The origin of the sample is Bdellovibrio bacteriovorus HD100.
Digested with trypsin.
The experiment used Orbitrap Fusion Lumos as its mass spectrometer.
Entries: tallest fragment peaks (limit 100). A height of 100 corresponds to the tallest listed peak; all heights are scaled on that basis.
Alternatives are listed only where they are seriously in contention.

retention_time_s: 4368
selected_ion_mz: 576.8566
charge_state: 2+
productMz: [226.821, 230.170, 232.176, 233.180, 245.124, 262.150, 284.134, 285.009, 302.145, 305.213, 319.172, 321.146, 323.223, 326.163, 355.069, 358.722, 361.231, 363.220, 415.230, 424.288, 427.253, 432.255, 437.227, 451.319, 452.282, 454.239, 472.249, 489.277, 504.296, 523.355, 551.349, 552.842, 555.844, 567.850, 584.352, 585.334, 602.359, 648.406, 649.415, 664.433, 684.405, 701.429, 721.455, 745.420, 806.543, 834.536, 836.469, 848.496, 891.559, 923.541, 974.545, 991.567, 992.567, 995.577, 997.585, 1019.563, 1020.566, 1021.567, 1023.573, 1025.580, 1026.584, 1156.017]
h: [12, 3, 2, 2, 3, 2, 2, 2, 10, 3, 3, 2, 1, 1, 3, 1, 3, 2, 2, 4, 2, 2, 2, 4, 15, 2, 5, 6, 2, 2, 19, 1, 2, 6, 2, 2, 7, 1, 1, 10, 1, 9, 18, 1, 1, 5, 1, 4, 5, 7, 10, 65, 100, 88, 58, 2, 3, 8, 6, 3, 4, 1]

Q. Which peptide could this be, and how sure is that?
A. [TMTpro]-FVIGLGSR
Probability correct: 99%

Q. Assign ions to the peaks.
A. y2 262.150; y3 319.172; y4 432.255; y5 489.277; y6 602.359; y7 701.429; b1 452.282; b2 551.349; b3 664.433; b4 721.455; b5 834.536; b6 891.559; y2-NH3 245.124; y3-NH3 302.145; y4-NH3 415.230; y5-NH3 472.249; y6-H2O 584.352; y6-NH3 585.334; y7-NH3 684.405; a1 424.288; a2 523.355; a5 806.543; prec-H2O 2+ 567.850; whole tag 305.213

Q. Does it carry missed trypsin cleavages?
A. There are none.